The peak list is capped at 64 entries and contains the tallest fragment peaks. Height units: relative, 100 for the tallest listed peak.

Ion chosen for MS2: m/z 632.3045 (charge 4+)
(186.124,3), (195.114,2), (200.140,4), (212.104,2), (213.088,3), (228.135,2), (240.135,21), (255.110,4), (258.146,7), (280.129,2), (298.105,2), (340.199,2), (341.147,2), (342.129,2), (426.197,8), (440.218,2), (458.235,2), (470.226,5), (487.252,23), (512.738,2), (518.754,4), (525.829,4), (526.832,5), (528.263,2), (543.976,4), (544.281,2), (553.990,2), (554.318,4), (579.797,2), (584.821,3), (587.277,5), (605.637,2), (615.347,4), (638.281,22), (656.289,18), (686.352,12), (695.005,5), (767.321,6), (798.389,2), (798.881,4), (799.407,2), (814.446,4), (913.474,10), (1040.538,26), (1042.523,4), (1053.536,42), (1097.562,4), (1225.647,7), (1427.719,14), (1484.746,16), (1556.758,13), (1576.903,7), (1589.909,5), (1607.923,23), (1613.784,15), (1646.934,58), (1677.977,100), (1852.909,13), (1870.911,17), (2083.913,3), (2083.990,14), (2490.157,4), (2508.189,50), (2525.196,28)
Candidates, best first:
1) EGEKPDEK[Carbamidomethyl]ESGDKPEAQKPNEK, probability 20%
2) EGEKPDEKE[Carbamidomethyl]SGDKPEAQKPNEK, probability 10%
3) EGEKPDEKESGD[Carbamidomethyl]KPEAQKPNEK, probability 5%
4) none of these, probability 65%
Positional isomers that this scan does not fully resolve.
Precursor neutral mass: 2525.189 Da
Peaks accounted for (top candidate):
(186.124,3) ?, (195.114,2) ?, (200.140,4) ?, (212.104,2) ?, (213.088,3) ?, (228.135,2) ?, (240.135,21) ?, (255.110,4) ?, (258.146,7) y2-H2O+, (280.129,2) ?, (298.105,2) b3-H2O+, (340.199,2) int KPN, (341.147,2) int PNE, (342.129,2) int PDE, (426.197,8) b4-H2O+, (440.218,2) ?, (458.235,2) ?, (470.226,5) y4-NH3+, (487.252,23) y4+, (512.738,2) ?, (518.754,4) ?, (525.829,4) ?, (526.832,5) ?, (528.263,2) ?, (543.976,4) ?, (544.281,2) ?, (553.990,2) ?, (554.318,4) ?, (579.797,2) ?, (584.821,3) y10++, (587.277,5) ?, (605.637,2) ?, (615.347,4) y5+, (638.281,22) b6-H2O+, (656.289,18) b6+, (686.352,12) ?, (695.005,5) y18+++, (767.321,6) b7-H2O+, (798.389,2) ?, (798.881,4) ?, (799.407,2) ?, (814.446,4) y7+, (913.474,10) ?, (1040.538,26) y9+, (1042.523,4) ?, (1053.536,42) ?, (1097.562,4) ?, (1225.647,7) ?, (1427.719,14) y13+, (1484.746,16) ?, (1556.758,13) y14+, (1576.903,7) ?, (1589.909,5) ?, (1607.923,23) ?, (1613.784,15) ?, (1646.934,58) ?, (1677.977,100) ?, (1852.909,13) y16-H2O+, (1870.911,17) y16+, (2083.913,3) ?, (2083.990,14) ?, (2490.157,4) ?, (2508.189,50) ?, (2525.196,28) ?

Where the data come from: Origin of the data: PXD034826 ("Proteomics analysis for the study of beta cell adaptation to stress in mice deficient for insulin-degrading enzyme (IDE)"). The sample was sourced from Mus musculus. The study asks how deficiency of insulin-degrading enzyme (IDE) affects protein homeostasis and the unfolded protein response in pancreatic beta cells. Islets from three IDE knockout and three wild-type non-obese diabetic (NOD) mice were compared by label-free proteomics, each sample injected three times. Protein digestion was performed with trypsin. Spectrometer: timsTOF. Fragment m/z values are singly charged equivalents where a charge could be assigned, and as recorded otherwise.